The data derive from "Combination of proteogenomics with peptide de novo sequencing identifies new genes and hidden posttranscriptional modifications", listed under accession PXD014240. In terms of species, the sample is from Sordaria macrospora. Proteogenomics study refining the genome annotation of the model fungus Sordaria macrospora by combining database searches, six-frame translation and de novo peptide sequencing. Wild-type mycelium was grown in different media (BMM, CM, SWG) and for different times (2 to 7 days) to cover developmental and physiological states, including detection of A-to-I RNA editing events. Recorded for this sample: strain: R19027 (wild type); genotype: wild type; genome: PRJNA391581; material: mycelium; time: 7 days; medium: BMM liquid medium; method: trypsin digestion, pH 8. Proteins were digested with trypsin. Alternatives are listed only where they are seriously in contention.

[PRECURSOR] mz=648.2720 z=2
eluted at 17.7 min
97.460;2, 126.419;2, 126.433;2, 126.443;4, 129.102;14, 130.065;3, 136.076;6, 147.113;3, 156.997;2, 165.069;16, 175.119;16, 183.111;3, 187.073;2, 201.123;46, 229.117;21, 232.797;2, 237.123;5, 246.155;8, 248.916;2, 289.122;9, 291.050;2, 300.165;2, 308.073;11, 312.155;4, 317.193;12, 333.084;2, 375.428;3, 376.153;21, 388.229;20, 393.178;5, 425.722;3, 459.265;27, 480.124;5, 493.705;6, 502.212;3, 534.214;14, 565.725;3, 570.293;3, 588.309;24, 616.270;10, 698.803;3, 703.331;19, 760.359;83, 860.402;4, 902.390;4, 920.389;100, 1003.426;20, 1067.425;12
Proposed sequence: DIM(+15.99)C(+57.02)GDEAAAAR (0.99)
Modifications: oxidation on M3 and carbamidomethylation on C4 | Elemental formula: C49H82N16O21S2 | Theoretical neutral mass: 1294.5282 Da | Precursor mass error: +1.0 ppm | Intensity explained: 82% | Backbone bonds with an ion: 10 of 11 | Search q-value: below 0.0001 | Protein match: Actin-related protein 2 (SMACR_06923, A0A8S8ZVW7) | Location: 58-69 | Protein's organism: Sordaria macrospora | Neutral mass: 1294.529 Da
Fragment assignments:
175.119	y1+
201.123	a2+
229.117	b2+
246.155	y2+
300.165	y3-NH3+
308.073	internal M(+15.99)C(+57.02)
312.155	b3-CH4SO+
317.193	y3+
333.084	internal C(+57.02)GD
376.153	b3+
388.229	y4+
459.265	y5+
480.124	internal M(+15.99)C(+57.02)GD
534.214	y10++
570.293	y6-H2O+
588.309	y6+
616.270	prec-CH4SO++
703.331	y7+
760.359	y8+
902.390	y9-H2O+
920.389	y9+
1003.426	y10-CH4SO+
1067.425	y10+